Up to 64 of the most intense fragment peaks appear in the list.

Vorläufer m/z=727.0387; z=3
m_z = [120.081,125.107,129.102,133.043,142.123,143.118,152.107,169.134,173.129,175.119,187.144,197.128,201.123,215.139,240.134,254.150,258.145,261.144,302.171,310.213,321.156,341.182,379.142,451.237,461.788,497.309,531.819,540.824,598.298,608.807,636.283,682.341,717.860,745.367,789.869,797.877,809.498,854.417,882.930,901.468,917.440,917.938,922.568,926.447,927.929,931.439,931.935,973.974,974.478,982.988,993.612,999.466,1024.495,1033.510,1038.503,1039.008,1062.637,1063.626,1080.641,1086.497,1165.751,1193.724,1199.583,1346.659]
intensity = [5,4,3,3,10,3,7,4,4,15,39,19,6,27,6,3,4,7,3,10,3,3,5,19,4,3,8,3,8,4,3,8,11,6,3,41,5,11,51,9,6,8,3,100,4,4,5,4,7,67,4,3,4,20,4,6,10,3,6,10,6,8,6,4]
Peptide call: LTLSGIC(cam)AFISDRFPYYR (confident, 99%)
Mods: carbamidomethylation on C7; Monoisotopic mass: 2178.0932 Da; Matched intensity: 78%; Neutral mass: 2178.094 Da; Order not fixed by the main ion series: C7-A8, I10-D12, P15-Y17
Labelled peaks: immonium F = 120.081, immonium C(cam) = 133.043, internal-LS-CO = 173.129, y1 = 175.119, a2 = 187.144, b2-H2O = 197.128, internal-LS = 201.123, b2 = 215.139, internal-LSG-H2O = 240.134, internal-LSG = 258.145, internal-TLS = 302.171, b3-H2O = 310.213, y2-NH3 = 321.156, internal-C(cam)AF = 379.142, y6 2+ = 451.237, y4 = 598.298, y9 2+ = 608.807, y10 2+ = 682.341, y5 = 745.367, y12 2+ = 797.877, y13 2+ = 854.417, y14 2+ = 882.930, y6 = 901.468, y15-H2O 2+ = 917.440, y15-NH3 2+ = 917.938, y15 2+ = 926.447, y16-H2O 2+ = 973.974, y16-NH3 2+ = 974.478, y16 2+ = 982.988, y7-NH3 = 999.466, y17 2+ = 1033.510, y8-NH3 = 1086.497, y9-NH3 = 1199.583, y10-NH3 = 1346.659

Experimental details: Recorded for this sample: run type: standard. Tandem mass spectra were obtained by HCD. These are synthetic peptides, not a digest.